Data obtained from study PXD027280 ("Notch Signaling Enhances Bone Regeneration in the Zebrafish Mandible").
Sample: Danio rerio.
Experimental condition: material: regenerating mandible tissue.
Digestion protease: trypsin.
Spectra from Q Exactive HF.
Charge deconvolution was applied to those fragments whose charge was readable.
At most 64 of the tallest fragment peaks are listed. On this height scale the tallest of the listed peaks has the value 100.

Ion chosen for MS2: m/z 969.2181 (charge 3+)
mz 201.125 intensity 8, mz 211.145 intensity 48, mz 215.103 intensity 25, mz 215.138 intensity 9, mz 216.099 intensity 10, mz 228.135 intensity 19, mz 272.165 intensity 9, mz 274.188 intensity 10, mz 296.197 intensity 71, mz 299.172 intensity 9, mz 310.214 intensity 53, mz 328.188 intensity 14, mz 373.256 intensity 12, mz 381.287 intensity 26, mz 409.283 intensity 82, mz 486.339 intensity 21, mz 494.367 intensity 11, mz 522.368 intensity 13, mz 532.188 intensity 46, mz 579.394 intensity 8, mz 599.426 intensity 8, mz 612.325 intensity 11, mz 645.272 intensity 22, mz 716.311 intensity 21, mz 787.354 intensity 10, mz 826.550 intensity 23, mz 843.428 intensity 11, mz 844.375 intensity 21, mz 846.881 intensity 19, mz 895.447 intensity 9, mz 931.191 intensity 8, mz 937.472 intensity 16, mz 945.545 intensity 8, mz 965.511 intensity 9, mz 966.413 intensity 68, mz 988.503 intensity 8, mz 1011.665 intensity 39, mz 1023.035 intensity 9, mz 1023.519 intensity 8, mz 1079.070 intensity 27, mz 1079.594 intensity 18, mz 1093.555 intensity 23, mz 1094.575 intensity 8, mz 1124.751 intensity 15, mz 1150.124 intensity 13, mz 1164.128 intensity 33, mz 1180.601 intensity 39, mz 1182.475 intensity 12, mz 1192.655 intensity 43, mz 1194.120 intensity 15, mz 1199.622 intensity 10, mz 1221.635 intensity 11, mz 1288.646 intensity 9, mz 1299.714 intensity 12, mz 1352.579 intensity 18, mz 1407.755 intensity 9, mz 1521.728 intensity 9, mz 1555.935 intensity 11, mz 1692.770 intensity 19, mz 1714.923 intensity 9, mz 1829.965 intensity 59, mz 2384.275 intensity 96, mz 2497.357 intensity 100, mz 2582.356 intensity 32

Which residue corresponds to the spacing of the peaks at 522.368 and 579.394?
They sit 57.026 apart, and that matches glycine (G) (residue mass 57.021).

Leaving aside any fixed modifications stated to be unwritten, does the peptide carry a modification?
Yes, the peptide carries carbamidomethylation on C13 and carbamidomethylation on K19.

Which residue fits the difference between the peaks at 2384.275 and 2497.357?
Observed difference: 113.082. Matching residue: leucine or isoleucine (L/I). Residue mass: 113.084.

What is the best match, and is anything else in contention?
1. LPVVIGGLLDVDC[+57.0215]SEDVIK[+57.0215]NLILVVR: 90%

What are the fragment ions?
m/z 211.145: b(2)
m/z 215.103: int DV
m/z 228.135: int NL
m/z 274.188: y(2)
m/z 296.197: int PVV
m/z 310.214: b(3)
m/z 328.188: int LDV
m/z 373.256: y(3)
m/z 381.287: a(4)
m/z 409.283: b(4)
m/z 486.339: y(4)
m/z 494.367: a(5)
m/z 522.368: b(5)
m/z 579.394: b(6)
m/z 599.426: y(5)
m/z 826.550: y(7)
m/z 1011.665: y(8)
m/z 1079.070: y(18)²⁺
m/z 1124.751: y(9)
m/z 1164.128: y(20)²⁺
m/z 1192.655: y(21)²⁺
m/z 1714.923: y(14)
m/z 1829.965: y(15)
m/z 2384.275: y(21)
m/z 2497.357: y(22)